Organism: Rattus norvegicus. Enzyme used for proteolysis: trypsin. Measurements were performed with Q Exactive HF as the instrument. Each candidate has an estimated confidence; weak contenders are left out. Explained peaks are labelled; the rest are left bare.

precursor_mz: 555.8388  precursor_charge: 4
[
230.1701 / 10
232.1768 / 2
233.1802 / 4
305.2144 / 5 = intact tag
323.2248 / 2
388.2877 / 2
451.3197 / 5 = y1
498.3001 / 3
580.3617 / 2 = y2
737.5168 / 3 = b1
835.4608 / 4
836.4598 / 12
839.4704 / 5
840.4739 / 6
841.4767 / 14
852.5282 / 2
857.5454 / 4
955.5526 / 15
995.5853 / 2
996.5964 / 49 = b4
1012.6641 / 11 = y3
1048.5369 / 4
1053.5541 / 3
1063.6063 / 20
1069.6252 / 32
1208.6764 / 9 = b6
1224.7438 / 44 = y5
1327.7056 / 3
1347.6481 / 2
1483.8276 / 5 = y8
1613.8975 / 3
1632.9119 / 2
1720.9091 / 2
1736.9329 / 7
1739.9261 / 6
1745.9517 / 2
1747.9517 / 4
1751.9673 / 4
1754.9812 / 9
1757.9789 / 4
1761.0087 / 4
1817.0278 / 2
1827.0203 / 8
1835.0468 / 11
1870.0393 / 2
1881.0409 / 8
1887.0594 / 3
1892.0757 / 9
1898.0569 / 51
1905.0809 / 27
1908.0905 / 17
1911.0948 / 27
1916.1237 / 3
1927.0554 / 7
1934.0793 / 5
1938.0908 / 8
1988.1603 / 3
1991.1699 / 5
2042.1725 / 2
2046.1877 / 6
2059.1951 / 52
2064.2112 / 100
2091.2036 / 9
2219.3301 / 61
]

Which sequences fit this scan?
#1 (tmtpro)-K(tmtpro)GSDPDK(tmtpro)EK(tmtpro) | 99%

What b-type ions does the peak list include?
b1, b4 and b6.